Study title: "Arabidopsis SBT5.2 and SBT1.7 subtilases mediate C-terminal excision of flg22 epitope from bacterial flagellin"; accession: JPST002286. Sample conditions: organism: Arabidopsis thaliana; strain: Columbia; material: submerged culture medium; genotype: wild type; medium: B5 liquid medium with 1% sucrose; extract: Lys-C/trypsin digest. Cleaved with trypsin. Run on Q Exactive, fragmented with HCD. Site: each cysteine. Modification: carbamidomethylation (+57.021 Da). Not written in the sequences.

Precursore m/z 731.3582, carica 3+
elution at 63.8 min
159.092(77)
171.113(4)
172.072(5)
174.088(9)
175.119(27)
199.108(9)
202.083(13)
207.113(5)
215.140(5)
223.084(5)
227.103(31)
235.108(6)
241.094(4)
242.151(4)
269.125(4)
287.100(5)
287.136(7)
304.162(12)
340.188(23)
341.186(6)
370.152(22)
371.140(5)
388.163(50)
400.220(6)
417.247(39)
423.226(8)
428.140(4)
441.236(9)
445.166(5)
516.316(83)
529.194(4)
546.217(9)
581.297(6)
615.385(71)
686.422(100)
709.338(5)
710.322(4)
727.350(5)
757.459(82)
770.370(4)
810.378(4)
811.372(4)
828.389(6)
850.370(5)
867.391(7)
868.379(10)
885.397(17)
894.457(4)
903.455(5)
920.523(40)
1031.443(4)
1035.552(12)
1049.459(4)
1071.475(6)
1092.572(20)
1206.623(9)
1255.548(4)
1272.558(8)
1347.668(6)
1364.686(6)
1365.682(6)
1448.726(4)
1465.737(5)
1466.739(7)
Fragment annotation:
imm W	159.092
internal-AV	171.113
internal-NG	172.072
a2	174.088
y1	175.119
internal-PE-CO	199.108
b2	202.083
internal-YA-CO	207.113
internal-LT	215.140
internal-PE	227.103
internal-YA	235.108
internal-AAV	242.151
internal-NGD	287.100
y2-NH3	287.136
y2	304.162
internal-PEL	340.188
b3-H2O	370.152
b3-NH3	371.140
b3	388.163
y3-NH3	400.220
y3	417.247
internal-PELT	441.236
y4	516.316
y5	615.385
y6	686.422
b6-H2O	709.338
b6-NH3	710.322
b6	727.350
y7	757.459
b7-H2O	810.378
b7-NH3	811.372
b7	828.389
b8-NH3	868.379
y8	920.523
y9	1035.552
y10	1092.572
y11	1206.623
b12	1272.558
y13-NH3	1347.668
y13	1364.686
y13 isotope	1365.682
y14	1465.737
y14 isotope	1466.739
Peptide: NSWPELTGTNGDYAAVVIER
Confidence: confident, 99%
Formula: C96H146N26O33 | Calculated mass: 2191.0546 Da | Error: -0.8 ppm | Cleavages seen: 15 of 19 | Protein match: Protease inhibitor (At2g38870, Q9ZV18) | Position in protein: 9-28